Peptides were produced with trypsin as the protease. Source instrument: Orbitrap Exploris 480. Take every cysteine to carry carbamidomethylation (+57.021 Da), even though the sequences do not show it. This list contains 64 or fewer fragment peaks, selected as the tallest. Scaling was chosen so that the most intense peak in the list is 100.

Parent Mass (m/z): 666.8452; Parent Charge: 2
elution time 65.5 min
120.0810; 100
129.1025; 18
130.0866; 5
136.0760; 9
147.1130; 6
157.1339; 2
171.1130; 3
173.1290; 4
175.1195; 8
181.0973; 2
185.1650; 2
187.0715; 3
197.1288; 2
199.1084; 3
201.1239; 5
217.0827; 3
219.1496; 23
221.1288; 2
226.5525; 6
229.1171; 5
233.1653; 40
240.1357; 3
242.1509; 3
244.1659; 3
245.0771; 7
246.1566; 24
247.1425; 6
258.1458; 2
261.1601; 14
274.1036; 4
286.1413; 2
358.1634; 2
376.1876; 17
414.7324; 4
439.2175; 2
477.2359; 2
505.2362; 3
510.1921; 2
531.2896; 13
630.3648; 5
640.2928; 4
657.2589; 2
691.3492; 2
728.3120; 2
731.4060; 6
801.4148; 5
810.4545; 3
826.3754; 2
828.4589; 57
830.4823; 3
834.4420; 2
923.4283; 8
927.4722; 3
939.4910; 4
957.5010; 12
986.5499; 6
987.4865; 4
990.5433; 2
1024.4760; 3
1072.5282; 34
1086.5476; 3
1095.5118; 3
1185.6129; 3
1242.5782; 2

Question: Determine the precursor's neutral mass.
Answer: 1331.676 Da, the result of (m/z minus 1.00728) times 2.

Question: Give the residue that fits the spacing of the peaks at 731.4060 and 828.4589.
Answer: The gap amounts to 97.0529; the matching residue is proline (P) at residue mass 97.0528.

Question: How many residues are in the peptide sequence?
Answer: Peptide length = 12 residues.

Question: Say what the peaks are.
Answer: y1 +R 175.12; y2 +A 246.16; y5 +GLD 531.29; y7 +TV 731.41; y8 +P 828.46; y8^2 414.73; y9 +E 957.50; y10 +D 1072.53; y11 +L 1185.61; b2 +FL 261.16; b3 +D 376.19; y8-H2O 810.45; y9-H2O 939.49; a2 233.17; GL internal 171.11; TV-CO internal 173.13; PT-H2O internal 181.10; DA internal 187.07; PT internal 199.11; TV internal 201.12; DE-CO internal 217.08; LD internal 229.12; TVG-H2O internal 240.14; DE internal 245.08; TVG internal 258.15; GLD internal 286.14; LDE internal 358.16; imm. F 120.08

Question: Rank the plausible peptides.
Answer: FLDEPTVGLDAR (very high, 99%)

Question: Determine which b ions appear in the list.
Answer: b2 and b3.